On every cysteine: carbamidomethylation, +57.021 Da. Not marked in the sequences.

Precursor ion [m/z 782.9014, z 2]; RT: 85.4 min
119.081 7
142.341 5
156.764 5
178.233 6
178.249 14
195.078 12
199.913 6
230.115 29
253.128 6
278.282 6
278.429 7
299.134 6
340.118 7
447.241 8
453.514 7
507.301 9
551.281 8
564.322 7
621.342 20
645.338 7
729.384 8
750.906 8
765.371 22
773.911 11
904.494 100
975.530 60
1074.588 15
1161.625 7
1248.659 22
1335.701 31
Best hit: TQSSSVAPSVGGGFGVK (0.99)
PTMs: none | Molecular formula: C67H109N19O24 | Precursor mass error: -0.7 ppm | Explained intensity: 68% | Cleavages seen: 9 of 16 | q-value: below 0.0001 | Taxon: Caenorhabditis elegans | Residues the ladder does not order: T1-Q2, P8-V10, G13-K17
What each peak is: 904.494: y10; 975.530: y11; 1335.701: y15; 230.115: b2; 1248.659: y14; 621.342: y7; 1074.588: y12; 773.911: precursor-H2O^2; 507.301: y5; 1161.625: y13; 564.322: y6; 299.134: b3-H2O

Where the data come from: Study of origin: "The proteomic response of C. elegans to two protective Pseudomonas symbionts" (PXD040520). The sample was sourced from Caenorhabditis elegans. Experimental condition: material: whole body; genotype: wild type; treatment: Pseudomonas lurida MYb11; time: 12 h post L4 (young adult); medium: peptone-free medium plates. Cleaved with trypsin. Tandem mass spectra were obtained on Orbitrap Fusion Lumos by means of HCD fragmentation.